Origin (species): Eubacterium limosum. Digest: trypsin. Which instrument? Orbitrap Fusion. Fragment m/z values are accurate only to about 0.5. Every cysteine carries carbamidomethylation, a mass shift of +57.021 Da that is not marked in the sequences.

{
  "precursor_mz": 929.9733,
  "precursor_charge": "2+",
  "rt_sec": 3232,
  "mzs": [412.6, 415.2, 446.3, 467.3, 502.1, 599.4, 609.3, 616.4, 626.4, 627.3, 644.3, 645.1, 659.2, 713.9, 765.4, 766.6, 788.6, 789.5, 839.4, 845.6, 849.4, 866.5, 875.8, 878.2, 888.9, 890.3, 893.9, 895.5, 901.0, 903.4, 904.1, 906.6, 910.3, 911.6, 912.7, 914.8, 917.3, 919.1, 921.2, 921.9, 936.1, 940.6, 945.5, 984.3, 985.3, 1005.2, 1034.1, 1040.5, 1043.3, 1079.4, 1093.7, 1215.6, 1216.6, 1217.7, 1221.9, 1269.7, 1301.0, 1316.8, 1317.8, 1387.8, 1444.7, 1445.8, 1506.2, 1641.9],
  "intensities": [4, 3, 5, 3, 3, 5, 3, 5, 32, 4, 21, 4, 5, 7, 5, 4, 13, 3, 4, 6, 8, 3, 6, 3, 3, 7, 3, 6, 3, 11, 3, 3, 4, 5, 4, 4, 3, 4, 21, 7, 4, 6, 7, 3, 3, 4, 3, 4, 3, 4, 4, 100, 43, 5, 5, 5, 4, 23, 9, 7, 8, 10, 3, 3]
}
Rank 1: GILMGATPANADAMVEVAK (99%)
Calculated mass: 1857.9329 Da
Annotation: 415.2 (b4); 446.3 (y4); 467.3 (y9^2+); 616.4 (a7); 626.4 (b7-H2O); 644.3 (b7); 788.6 (y16^2+); 921.2 (parent-H2O^2+); 1215.6 (y12); 1216.6 (y12 M+1); 1316.8 (y13); 1317.8 (y13 M+1); 1387.8 (y14); 1444.7 (y15)